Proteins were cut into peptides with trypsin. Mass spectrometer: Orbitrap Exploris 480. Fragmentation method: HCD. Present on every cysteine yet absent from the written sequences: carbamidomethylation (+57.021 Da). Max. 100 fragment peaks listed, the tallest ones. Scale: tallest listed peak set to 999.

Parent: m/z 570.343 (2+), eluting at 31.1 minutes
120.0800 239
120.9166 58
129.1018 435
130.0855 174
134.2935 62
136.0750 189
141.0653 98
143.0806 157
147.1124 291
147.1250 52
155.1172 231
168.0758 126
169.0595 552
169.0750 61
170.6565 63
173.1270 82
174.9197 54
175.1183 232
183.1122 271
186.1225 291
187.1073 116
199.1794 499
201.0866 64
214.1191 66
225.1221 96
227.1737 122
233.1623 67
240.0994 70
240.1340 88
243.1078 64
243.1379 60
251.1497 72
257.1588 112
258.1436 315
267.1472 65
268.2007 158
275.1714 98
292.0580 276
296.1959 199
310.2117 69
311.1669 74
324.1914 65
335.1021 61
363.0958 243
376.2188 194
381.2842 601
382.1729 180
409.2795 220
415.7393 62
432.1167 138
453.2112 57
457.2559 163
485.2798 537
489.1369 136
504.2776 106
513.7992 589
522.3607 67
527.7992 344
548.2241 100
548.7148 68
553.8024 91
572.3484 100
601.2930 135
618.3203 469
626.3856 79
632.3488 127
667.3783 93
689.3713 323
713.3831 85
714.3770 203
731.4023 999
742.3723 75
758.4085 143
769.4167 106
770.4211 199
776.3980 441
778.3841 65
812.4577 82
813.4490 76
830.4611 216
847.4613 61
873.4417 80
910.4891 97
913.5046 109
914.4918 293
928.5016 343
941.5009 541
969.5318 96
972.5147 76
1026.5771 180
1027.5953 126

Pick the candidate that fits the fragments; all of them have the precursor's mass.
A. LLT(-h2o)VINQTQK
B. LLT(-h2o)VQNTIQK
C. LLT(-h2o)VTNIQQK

A.

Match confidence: 90%
Marked peaks:
731.4023  y6
381.2842  a4
513.7992  y9++
199.1794  a2
618.3203  y5
129.1018  y1-H2O
258.1436  y2-NH3
147.1124  y1
409.2795  b4
830.4611  y7
714.3770  y6-NH3
296.1959  int LT(-h2o)V
376.2188  y3
1026.5771  y9
130.0855  y1-NH3
457.2559  y8++
601.2930  y5-NH3
227.1737  b2
257.1588  y2-H2O
913.5046  y8
504.2776  y4
275.1714  y2
713.3831  y6-H2O
812.4577  y7-H2O
813.4490  y7-NH3
310.2117  b3
522.3607  b5
415.7393  y7++